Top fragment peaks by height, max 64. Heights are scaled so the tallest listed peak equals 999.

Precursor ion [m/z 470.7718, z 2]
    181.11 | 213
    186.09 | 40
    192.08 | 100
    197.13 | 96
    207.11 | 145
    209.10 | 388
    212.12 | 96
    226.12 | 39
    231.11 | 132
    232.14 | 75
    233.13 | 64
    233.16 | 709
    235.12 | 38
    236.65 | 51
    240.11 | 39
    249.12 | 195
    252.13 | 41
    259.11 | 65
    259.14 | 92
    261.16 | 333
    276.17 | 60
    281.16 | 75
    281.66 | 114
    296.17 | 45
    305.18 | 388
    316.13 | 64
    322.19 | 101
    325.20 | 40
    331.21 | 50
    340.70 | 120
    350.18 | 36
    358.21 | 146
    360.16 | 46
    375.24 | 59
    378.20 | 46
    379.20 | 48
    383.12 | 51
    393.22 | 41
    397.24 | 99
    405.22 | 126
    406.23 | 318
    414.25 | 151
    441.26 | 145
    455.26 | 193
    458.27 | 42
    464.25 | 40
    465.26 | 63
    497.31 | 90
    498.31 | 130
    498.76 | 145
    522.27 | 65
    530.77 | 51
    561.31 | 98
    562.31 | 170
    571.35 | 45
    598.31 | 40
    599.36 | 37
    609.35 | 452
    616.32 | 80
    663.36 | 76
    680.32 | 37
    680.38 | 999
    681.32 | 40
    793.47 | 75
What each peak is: 276.17 y2 +TR; 375.24 y3 +V; 236.65 y4^2 +P; 609.35 y5 +H; 305.18 y5^2; 680.38 y6 +A; 340.70 y6^2; 793.47 y7 +L; 397.24 y7^2; 261.16 b2 +FL; 259.14 y2-17; 358.21 y3-17; 455.26 y4-17; 296.17 y5-18^2; 663.36 y6-17; 233.16 a2; 181.11 int. AH-28; 197.13 int. PV; 209.10 int. AH; 235.12 int. HP; 322.19 int. LAH; 405.22 int. AHPV
Suggested sequence: FLAHPVTR
How sure: high, 99%
Modified residues: none
Elemental formula: C44H69N13O10
Theoretical neutral mass: 939.5290 Da
Matched intensity: 59%
Bonds covered: 6 of 7
Taxon: Chlorobaculum tepidum

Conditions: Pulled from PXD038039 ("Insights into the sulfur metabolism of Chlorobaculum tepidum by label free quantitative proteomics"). The sample derives from Chlorobaculum tepidum TLS. The sample: material: whole cell lysate; time: 40 hours post incubation. Enzyme: trypsin. Fragmentation mode: HCD.